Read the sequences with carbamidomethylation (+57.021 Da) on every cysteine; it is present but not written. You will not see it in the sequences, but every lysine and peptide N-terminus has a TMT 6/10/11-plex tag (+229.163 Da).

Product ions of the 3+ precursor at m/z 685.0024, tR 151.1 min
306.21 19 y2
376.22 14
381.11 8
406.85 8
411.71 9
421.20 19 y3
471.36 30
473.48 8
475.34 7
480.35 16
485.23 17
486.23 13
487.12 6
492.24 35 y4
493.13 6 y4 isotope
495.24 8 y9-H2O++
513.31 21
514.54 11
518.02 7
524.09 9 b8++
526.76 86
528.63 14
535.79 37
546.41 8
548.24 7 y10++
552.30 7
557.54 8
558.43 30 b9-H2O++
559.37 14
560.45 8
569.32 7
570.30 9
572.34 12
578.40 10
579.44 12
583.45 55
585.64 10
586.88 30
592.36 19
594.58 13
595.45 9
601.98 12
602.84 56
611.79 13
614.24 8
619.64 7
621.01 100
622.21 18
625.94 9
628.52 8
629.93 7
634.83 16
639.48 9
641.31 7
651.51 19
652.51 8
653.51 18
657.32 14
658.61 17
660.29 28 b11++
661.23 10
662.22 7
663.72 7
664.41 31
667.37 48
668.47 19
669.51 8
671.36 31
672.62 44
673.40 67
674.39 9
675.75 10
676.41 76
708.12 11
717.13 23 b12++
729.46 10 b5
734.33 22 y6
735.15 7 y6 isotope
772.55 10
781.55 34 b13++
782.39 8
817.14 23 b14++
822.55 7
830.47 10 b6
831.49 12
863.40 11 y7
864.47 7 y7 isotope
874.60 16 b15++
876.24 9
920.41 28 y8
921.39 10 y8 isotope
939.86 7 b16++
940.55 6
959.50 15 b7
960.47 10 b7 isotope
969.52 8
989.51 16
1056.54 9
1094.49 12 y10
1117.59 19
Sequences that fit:
* SELLGTESSGELEADMR (confident)
Modified residues: only the fixed ones | Formula: C81[13C]4H142N21[15N]O34S | Precursor mass error: -1.5 ppm | Backbone bonds with an ion: 12 of 16 | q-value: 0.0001

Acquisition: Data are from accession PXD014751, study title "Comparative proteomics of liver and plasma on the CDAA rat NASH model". Species: Rattus norvegicus. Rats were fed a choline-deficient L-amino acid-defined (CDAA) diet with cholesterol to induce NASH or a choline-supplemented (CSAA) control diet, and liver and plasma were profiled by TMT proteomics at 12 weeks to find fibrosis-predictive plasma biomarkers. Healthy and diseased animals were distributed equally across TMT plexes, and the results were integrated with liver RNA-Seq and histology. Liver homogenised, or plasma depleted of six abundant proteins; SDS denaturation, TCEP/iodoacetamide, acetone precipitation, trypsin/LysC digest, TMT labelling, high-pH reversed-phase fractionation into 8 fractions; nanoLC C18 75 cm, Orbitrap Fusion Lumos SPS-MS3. Sample conditions: strain: Han Wistar (RjHan:WI); time: 12 weeks on diet; diet: CDAA and CSAA animals mixed in one TMT plex. The digestion used trypsin. The instrument was Orbitrap Fusion Lumos, and the fragmentation method was CID. Fragment m/z values are accurate only to about 0.5.